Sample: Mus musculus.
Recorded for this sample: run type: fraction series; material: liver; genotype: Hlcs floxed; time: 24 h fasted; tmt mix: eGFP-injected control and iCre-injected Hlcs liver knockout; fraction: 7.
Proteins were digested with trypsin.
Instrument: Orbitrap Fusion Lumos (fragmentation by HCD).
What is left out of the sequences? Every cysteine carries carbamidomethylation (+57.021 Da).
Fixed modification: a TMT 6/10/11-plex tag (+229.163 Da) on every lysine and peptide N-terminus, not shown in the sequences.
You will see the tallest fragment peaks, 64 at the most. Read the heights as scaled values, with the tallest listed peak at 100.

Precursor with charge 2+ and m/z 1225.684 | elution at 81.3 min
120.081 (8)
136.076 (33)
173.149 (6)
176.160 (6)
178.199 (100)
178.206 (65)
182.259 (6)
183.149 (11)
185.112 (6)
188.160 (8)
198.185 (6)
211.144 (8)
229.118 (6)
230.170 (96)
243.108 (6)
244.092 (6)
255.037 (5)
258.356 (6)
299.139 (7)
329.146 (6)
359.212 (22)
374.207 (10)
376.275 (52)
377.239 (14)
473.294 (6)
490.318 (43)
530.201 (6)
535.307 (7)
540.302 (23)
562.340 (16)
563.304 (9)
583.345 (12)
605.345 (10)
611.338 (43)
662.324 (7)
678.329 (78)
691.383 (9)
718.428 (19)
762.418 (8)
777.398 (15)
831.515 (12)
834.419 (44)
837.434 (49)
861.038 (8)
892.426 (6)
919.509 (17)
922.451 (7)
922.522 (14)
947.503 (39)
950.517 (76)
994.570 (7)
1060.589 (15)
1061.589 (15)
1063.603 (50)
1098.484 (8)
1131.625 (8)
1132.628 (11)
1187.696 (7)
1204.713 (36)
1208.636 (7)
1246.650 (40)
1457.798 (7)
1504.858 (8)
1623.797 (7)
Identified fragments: {"y1 +K": 376.28, "y2 +N": 490.32, "y3 +D": 605.35, "y4 +L": 718.43, "y5 +I": 831.52, "y6 +Y": 994.57, "y8 +PL": 1204.71, "b1 +E": 359.21, "b3 +GF": 563.30, "b4 +D": 678.33, "b5 +V": 777.40, "b6 +G": 834.42, "b7 +I": 947.50, "b8 +I": 1060.59, "b9 +A": 1131.63, "b10 +D": 1246.65, "y2-NH3": 473.29, "y8-NH3": 1187.70, "a3": 535.31, "a7": 919.51, "int PLY": 374.21, "F immonium": 120.08, "Y immonium": 136.08, "intact tag": 230.17, "b8 M+1": 1061.59, "b9 M+1": 1132.63}
Top hit: EGFDVGIIADPLYILDNK, probability 99%
Theoretical neutral mass: 2449.3510 Da; Cleavages seen: 15 of 17; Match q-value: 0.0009; Source protein: Long-chain fatty acid transport protein 5 (Slc27a5, Q4LDG0); Protein positions: 650-667; Observed mass: 2449.353 Da; Order not fixed by the main ion series: G2-F3, P11-L12